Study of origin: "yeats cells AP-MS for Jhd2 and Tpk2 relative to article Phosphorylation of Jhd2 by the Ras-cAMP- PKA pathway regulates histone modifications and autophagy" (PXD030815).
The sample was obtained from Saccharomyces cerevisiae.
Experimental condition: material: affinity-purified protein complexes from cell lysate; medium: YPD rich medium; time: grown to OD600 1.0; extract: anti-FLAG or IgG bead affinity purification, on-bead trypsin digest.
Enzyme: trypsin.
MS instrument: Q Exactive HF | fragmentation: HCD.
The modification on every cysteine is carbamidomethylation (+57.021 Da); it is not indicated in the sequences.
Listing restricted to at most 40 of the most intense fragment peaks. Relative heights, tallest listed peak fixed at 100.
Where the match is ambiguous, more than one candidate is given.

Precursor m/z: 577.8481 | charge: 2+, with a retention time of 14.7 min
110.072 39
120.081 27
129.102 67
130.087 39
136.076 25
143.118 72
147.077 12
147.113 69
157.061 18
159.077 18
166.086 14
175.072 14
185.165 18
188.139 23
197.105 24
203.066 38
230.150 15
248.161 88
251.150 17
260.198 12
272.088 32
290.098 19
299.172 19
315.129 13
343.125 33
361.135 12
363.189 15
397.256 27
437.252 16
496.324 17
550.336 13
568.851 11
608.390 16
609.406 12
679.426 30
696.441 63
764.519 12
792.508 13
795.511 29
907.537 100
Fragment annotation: y1+ (147.113), y2+ (248.161), y3+ (363.189), b6+ (608.390), b7+ (679.426), b8+ (792.508), b9+ (907.537), y1-H2O+ (129.102), y1-NH3+ (130.087), y2-H2O+ (230.150), b2-NH3+ (197.105), a8+ (764.519)
First choice: GRPLAIALDTK
Certainty: 99%
Lower-ranked matches: -
Formula: C51H91N15O15
Monoisotopic mass: 1153.6819 Da
Error: -0.2 ppm
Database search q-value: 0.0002
Order not shown by the fragments: G1-I6